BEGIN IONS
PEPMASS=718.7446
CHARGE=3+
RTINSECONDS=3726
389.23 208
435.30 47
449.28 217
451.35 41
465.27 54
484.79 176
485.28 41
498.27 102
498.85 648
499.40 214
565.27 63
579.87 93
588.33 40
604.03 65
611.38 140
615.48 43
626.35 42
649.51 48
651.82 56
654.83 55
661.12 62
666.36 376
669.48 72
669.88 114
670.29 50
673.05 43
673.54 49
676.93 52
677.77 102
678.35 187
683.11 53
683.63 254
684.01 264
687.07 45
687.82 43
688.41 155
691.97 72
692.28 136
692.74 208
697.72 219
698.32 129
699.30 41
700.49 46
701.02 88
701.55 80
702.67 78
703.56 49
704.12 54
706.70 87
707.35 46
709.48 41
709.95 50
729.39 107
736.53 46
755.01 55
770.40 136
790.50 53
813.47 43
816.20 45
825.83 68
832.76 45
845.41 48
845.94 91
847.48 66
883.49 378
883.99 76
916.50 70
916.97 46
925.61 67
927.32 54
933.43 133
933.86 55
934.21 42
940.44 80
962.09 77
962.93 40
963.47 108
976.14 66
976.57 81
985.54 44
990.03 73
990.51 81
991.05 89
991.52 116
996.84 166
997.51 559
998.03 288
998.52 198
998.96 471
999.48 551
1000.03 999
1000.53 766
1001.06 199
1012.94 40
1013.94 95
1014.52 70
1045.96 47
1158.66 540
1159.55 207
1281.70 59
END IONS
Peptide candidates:
#1 [TMTpro]-C[Carbamidomethyl]K[TMTpro]VPQGSTLADTLR (prob. 0.99)
PTMs: a TMTpro tag on the N-terminus, carbamidomethylation on C1 and a TMTpro tag on K2; Calculated monoisotopic mass: 2153.2124 Da; Precursor mass error: -0.2 ppm; Explained intensity: 24%; Backbone bonds with an ion: 9 of 13; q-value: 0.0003; Protein match: Exoenzymes regulatory protein AepA (KY5_6450c, A0A291QIT0); Protein positions: 92-105; Protein's organism: Streptomyces formicae; Observed mass: 2153.212 Da; Residues whose order the peaks leave open: P4-Q5, G6-S7, A10-D11, T12-L13
Peak assignments:
389.23,y3
449.28,b2^2
465.27,b1
498.85,b3^2
579.87,y11^2
611.38,b5^2
683.63,b7^2
688.41,y6
790.50,b9^2
845.94,y13^2
883.49,b11^2
933.43,y9
991.05,b13^2
1158.66,y11
1159.55,y11 isotope

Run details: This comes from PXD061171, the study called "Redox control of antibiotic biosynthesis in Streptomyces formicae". In terms of species, the sample is from Streptomyces formicae. Experimental condition: material: whole-cell biomass; medium: SFM agar; time: 5 days growth. The enzyme used for digestion was trypsin. Spectra were recorded on Orbitrap Eclipse using CID fragmentation. Fragment m/z values are accurate only to about 0.5.